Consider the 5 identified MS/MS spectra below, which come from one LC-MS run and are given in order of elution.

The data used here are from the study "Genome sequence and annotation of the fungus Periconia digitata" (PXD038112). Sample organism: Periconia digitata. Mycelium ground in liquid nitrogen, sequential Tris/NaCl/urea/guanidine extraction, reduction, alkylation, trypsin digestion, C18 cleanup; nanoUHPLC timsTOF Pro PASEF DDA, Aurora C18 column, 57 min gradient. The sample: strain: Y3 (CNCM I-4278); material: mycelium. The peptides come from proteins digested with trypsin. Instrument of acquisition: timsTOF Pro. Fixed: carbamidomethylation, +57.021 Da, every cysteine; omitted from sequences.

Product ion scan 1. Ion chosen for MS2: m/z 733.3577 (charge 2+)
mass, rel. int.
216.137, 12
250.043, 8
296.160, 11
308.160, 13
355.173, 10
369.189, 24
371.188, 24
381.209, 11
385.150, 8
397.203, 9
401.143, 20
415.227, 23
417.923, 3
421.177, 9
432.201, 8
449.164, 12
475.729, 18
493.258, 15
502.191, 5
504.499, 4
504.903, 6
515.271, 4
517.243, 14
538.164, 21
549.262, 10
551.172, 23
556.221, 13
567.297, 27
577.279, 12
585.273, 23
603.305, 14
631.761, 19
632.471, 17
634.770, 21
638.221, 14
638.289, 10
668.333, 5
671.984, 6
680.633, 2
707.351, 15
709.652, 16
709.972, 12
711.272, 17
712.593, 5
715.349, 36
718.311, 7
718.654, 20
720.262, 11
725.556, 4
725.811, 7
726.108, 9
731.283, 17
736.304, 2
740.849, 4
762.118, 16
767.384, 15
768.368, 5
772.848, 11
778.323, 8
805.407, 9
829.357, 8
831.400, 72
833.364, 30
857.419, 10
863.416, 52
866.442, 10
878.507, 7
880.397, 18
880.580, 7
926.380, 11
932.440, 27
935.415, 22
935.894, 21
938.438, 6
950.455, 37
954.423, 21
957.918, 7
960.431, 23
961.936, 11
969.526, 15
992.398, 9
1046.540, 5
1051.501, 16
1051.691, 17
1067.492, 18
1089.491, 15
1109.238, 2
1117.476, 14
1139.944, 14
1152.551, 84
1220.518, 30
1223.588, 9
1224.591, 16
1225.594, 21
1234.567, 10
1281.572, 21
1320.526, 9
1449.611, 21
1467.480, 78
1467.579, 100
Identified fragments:
1152.551	y10
863.416	y7
950.455	y8
932.440	y8-18
415.227	b4
1067.492	b10-18
475.729	y8^2
1051.501	y9
603.305	b6
517.243	y9-18^2
216.137	y2-18
296.160	b3-18
381.209	y3
1223.588	y11
397.203	b4-18
Candidate: ELATTSPQQEFSK
Confidence: 0.99
Runners-up: nothing close
Intensity explained: 21%; Neutral mass: 1464.701 Da; Order not fixed by the main ion series: E1-L2, P7-E10, F11-K13

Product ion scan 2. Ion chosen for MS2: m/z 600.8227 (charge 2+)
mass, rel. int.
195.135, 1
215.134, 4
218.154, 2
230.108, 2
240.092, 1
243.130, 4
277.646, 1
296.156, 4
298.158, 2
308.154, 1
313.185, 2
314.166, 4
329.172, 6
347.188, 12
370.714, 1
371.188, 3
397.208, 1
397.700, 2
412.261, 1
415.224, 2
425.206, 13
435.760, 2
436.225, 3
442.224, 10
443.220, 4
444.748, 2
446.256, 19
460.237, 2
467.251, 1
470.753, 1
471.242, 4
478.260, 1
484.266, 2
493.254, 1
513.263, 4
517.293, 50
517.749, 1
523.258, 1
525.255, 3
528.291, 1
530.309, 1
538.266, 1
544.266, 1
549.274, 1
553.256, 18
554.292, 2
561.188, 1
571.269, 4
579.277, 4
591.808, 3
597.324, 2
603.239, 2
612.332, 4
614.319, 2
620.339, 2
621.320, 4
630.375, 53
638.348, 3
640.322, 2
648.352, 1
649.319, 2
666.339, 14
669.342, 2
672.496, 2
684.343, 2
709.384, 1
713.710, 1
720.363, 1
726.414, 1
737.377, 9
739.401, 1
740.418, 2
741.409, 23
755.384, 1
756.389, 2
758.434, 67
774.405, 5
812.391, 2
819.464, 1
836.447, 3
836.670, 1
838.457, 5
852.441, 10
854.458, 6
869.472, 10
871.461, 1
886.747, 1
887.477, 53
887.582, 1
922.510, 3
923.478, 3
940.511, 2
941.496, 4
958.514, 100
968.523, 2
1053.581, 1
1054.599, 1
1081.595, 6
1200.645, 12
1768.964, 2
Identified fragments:
958.514	y9
758.434	y7
887.477	y8
630.375	y6
517.293	y5
741.409	y7-17
446.256	y4
553.256	b5-18
666.339	b6-18
425.206	b4-18
347.188	y3
869.472	y8-18
442.224	int. LAEQ
737.377	b7-18
854.458	b8
296.156	b3-18
314.166	b3
571.269	b5
243.130	b2
471.242	y9-17^2
941.496	y9-17
215.134	a2
591.808	precursor-18^2
836.447	b8-18
371.188	int. EQI
740.418	y7-18
684.343	b6
940.511	y9-18
313.185	int. QIA
470.753	y9-18^2
755.384	b7
1053.581	y10-18
370.714	y7-18^2
Candidate: ELAEQIAVEAK
Confidence: 0.99
Runners-up: nothing close
Intensity explained: 76%; Neutral mass: 1199.631 Da; Order not fixed by the main ion series: E1-L2, E9-K11

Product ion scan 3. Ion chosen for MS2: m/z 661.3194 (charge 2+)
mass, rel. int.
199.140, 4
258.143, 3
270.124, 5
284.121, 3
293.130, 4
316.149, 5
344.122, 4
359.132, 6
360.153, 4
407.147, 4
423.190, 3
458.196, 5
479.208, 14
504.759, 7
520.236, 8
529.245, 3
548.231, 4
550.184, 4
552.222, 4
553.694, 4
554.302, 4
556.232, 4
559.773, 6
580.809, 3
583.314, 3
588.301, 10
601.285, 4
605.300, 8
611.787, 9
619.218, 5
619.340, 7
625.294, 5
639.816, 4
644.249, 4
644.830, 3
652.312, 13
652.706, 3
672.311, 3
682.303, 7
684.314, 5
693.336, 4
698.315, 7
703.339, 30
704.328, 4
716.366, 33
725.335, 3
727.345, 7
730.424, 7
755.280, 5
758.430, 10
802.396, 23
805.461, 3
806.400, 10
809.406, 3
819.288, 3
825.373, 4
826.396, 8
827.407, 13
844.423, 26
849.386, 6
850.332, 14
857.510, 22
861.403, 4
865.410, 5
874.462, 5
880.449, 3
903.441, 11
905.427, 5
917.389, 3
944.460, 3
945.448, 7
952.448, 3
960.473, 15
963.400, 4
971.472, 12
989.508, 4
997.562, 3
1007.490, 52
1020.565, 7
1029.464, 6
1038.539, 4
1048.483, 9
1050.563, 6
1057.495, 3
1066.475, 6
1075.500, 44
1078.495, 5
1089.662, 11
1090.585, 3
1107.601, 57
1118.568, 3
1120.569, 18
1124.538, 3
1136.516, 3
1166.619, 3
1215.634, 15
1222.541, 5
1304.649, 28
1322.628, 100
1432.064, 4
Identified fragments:
1075.500	y10
703.339	y6
802.396	y7
960.473	y9
652.312	precursor-18^2
903.441	y8
588.301	y5
611.787	y11^2
520.236	b5
1222.541	y11
458.196	y4-17
601.285	b6-18
529.245	y10-18^2
1057.495	y10-18
Candidate: VFDGTVDLNEGR
Confidence: 0.99
Runners-up: nothing close
Intensity explained: 20%; Neutral mass: 1320.624 Da; Order not fixed by the main ion series: L8-R12

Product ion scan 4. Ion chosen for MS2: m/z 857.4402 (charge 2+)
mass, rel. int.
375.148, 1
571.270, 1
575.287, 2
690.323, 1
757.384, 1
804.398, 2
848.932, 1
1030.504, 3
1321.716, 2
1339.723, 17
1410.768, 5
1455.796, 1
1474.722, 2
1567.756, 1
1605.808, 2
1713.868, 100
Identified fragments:
1713.868	precursor
1339.723	y12
1410.768	y13
1030.504	y9
575.287	y5
1321.716	y12-18
1567.756	b15
375.148	b4
571.270	b6
690.323	y6
848.932	precursor-17^2
Candidate: SDTAPVINLLDHGYAK
Confidence: 0.90
Runners-up: nothing close
Intensity explained: 94%; Neutral mass: 1712.866 Da; Order not fixed by the main ion series: S1-T3, P5-V6, N8-L10, H12-A15

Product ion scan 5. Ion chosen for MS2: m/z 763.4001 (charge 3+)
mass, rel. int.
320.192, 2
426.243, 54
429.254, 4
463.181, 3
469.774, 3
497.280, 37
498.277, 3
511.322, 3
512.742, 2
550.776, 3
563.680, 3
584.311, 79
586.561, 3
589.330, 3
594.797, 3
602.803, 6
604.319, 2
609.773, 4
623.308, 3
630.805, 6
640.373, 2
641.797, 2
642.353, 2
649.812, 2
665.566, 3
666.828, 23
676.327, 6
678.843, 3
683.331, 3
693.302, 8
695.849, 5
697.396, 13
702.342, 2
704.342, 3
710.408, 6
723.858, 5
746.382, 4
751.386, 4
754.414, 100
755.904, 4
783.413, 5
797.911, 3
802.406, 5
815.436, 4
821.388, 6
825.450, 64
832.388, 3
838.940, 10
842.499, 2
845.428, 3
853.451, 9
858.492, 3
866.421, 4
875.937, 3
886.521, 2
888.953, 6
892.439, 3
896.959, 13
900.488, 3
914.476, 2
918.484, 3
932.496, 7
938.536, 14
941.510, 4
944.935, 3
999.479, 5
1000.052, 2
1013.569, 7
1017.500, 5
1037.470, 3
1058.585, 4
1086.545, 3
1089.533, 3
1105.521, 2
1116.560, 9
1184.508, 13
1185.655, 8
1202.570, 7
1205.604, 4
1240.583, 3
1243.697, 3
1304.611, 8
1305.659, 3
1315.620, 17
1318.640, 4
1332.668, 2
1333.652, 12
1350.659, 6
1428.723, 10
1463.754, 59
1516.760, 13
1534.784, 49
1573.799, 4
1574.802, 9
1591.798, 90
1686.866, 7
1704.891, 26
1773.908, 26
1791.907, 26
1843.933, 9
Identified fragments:
754.414	y8
1591.798	b15
584.311	y6
825.450	y9
1463.754	b13
426.243	y4
1534.784	b14
497.280	y5
1791.907	b17
1773.908	b17-18
1704.891	b16
666.828	b12-18^2
938.536	y10
697.396	y7
1516.760	b14-18
1333.652	b12-17
1116.560	b10
1686.866	b16-18
1350.659	b12
723.858	b13-17^2
999.479	b9-18
1017.500	b9
1573.799	b15-18
469.774	y10^2
1332.668	b12-18
Candidate: EYNTANKPVVSFIAGISAPPGR
Confidence: 0.90
Runners-up: nothing close
Intensity explained: 68%; Neutral mass: 2287.178 Da; Order not fixed by the main ion series: E1-V9, S11-F12, P19-R22